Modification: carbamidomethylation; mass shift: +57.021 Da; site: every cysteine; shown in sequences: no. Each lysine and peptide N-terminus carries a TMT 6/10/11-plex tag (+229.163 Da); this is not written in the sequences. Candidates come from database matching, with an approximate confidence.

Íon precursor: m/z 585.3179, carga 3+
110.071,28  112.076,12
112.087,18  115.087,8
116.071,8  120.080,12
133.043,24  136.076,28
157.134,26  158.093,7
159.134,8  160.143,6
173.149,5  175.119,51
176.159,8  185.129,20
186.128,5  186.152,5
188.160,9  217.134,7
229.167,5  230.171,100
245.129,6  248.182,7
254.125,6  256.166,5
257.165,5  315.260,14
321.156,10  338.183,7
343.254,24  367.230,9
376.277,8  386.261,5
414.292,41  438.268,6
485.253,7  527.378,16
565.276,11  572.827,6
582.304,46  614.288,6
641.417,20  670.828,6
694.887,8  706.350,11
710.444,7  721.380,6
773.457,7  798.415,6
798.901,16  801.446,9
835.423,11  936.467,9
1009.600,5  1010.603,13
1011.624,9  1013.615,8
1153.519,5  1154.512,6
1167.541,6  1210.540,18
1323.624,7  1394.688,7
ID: LALGGCTNRPFYR, high, 99%
Chemical formula: C75[13C]4H125N22[15N]O20S
Theoretical neutral mass: 1752.9296 Da
Precursor error: +1.3 ppm
Share of listed intensity explained: 70%
Backbone bonds with an ion: 9 of 12
Source protein: Small ribosomal subunit protein bS16m (Mrps16, Q9CPX7)
Precursor neutral mass: 1752.932 Da
Peak labels:
110.071,28[n/a]  112.076,12[n/a]
112.087,18[imm. R-NH3]  115.087,8[n/a]
116.071,8[n/a]  120.080,12[imm. F]
133.043,24[imm. C(cam)]  136.076,28[imm. Y]
157.134,26[int AL-CO]  158.093,7[y1-NH3]
159.134,8[n/a]  160.143,6[n/a]
173.149,5[n/a]  175.119,51[y1]
176.159,8[n/a]  185.129,20[int AL]
186.128,5[n/a]  186.152,5[n/a]
188.160,9[n/a]  217.134,7[int PF-CO]
229.167,5[n/a]  230.171,100[intact tag]
245.129,6[int PF]  248.182,7[n/a]
254.125,6[n/a]  256.166,5[n/a]
257.165,5[n/a]  315.260,14[a1]
321.156,10[y2-NH3]  338.183,7[y2]
343.254,24[b1]  367.230,9[n/a]
376.277,8[n/a]  386.261,5[n/a]
414.292,41[b2]  438.268,6[n/a]
485.253,7[y3]  527.378,16[b3]
565.276,11[y4-NH3]  572.827,6[n/a]
582.304,46[y4]  614.288,6[y10 2+]
641.417,20[b5]  670.828,6[y11 2+]
694.887,8[n/a]  706.350,11[y12 2+]
710.444,7[n/a]  721.380,6[y5-NH3]
773.457,7[a6]  798.415,6[n/a]
798.901,16[n/a]  801.446,9[b6]
835.423,11[y6-NH3]  936.467,9[y7-NH3]
1009.600,5[n/a]  1010.603,13[n/a]
1011.624,9[n/a]  1013.615,8[n/a]
1153.519,5[y9-NH3]  1154.512,6[n/a]
1167.541,6[n/a]  1210.540,18[y10-NH3]
1323.624,7[y11-NH3]  1394.688,7[n/a]

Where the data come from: Material from Mus musculus was analysed. The sample: strain: C3H/10T1/2; material: cell lysate; extract: 4xS1m aptamer RNA pulldown, RNase A eluate. Protease used: trypsin. Peptides were fragmented with HCD and the spectra were recorded on LTQ Orbitrap Elite.